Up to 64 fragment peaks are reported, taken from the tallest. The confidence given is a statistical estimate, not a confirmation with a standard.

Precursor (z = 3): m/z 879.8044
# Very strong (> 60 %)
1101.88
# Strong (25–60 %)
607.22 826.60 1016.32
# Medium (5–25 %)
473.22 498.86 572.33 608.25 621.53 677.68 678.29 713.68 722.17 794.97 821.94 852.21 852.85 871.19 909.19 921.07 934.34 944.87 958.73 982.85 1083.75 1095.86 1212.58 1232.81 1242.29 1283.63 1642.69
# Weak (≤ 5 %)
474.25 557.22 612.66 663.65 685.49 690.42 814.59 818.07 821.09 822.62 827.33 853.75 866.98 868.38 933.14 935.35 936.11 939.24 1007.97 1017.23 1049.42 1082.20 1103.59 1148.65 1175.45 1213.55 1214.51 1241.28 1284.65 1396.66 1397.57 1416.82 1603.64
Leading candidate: [+229.1629]-INK[+229.1629]PTTQIAYDLVDMGEN[+0.9840]R [probable, 85%] / none of these [outside chance, 15%]
PTMs: a TMT 6/10/11-plex tag on the N-terminus, a TMT 6/10/11-plex tag on K3 and deamidation on N18
Molecular formula: C109[13C]8H191N27[15N]2O37S
Calculated monoisotopic mass: 2636.3885 Da
Precursor error: +1.1 ppm
Backbone bonds with an ion: 9 of 18
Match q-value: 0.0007
Peak identities: 607.22 [y(5)], 608.25 [y(5) 13C], 621.53 [b(7)^2], 713.68 [b(9)^2], 794.97 [b(10)^2], 814.59 [b(3)], 852.85 [b(11)^2], 909.19 [b(12)^2], 934.34 [y(8)], 935.35 [y(8) 13C], 958.73 [b(13)^2], 1016.32 [b(14)^2], 1049.42 [y(9)], 1212.58 [y(10)], 1213.55 [y(10) 13C], 1283.63 [y(11)], 1284.65 [y(11) 13C], 1396.66 [y(12)], 1397.57 [y(12) 13C]

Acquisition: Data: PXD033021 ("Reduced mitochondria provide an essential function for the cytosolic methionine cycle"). The sample is from Paratrimastix pyriformis. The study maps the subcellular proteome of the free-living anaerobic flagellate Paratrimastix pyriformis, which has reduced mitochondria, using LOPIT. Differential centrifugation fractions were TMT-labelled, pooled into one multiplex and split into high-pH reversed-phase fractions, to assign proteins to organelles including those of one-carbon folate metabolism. Experimental condition: material: cells; tmt channels: differential centrifugation subcellular fractions (LOPIT). The peptides result from digestion with trypsin. Mass spectrometer: Orbitrap Fusion. Fragmentation method: CID. Fragment tolerance: 0.5 m/z.